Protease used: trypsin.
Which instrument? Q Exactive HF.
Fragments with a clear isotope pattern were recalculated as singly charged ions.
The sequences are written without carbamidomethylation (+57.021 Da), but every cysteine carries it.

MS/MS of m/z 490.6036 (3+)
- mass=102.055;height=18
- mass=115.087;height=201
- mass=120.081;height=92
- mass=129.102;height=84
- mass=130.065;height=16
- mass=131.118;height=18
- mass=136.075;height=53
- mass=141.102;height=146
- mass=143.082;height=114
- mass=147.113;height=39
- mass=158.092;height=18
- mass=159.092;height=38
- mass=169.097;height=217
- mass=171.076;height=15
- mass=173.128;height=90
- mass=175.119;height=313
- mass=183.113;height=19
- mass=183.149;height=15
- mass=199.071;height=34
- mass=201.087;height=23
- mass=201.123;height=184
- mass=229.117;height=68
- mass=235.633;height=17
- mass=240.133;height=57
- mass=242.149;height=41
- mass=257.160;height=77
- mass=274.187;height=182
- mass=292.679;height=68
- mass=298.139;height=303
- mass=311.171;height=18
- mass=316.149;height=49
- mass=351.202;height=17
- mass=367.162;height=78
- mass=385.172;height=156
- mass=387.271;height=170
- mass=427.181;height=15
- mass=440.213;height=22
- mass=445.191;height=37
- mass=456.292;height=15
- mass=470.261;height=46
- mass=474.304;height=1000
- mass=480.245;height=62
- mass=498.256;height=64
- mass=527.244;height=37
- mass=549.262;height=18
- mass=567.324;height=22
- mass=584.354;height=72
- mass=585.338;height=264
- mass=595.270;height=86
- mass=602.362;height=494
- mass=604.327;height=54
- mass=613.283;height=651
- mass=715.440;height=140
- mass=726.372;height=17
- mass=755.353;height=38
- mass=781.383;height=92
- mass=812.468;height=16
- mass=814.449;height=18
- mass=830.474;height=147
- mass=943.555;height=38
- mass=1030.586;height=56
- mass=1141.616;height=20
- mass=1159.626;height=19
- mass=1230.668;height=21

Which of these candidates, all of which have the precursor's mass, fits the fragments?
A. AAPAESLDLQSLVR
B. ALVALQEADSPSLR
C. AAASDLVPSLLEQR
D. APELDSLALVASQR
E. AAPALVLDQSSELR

A, which is AAPAESLDLQSLVR. Totals of matched b and y ions: 17 for A, 1 for B, 3 for C, 5 for D and 6 for E.

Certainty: near certain
Ion assignments: 175.119 [y1]; 274.187 [y2]; 387.271 [y3]; 474.304 [y4]; 602.362 [y5]; 715.440 [y6]; 830.474 [y7]; 943.555 [y8]; 1030.586 [y9]; 1159.626 [y10]; 1230.668 [y11]; 143.082 [b2]; 240.133 [b3]; 311.171 [b4]; 440.213 [b5]; 527.244 [b6]; 755.353 [b8]; 158.092 [y1-NH3]; 257.160 [y2-NH3]; 456.292 [y4-H2O]; 584.354 [y5-H2O]; 585.338 [y5-NH3]; 292.679 [y5-H2O^2]; 812.468 [y7-H2O]; 1141.616 [y10-H2O]; 115.087 [a2]; 141.102 [internal AP-CO]; 169.097 [internal AP]; 173.128 [internal SL-CO]; 183.113 [internal SL-H2O]; 201.087 [internal AE]; 201.123 [internal SL]; 229.117 [internal LD]; 242.149 [internal LQ]; 298.139 [internal PAE]; 316.149 [internal SLD]; 385.172 [internal PAES]; 445.191 [internal ESLD]; 470.261 [internal LDLQ]; 498.256 [internal PAESL]; 613.283 [internal PAESLD]; 102.055 [Imm-E]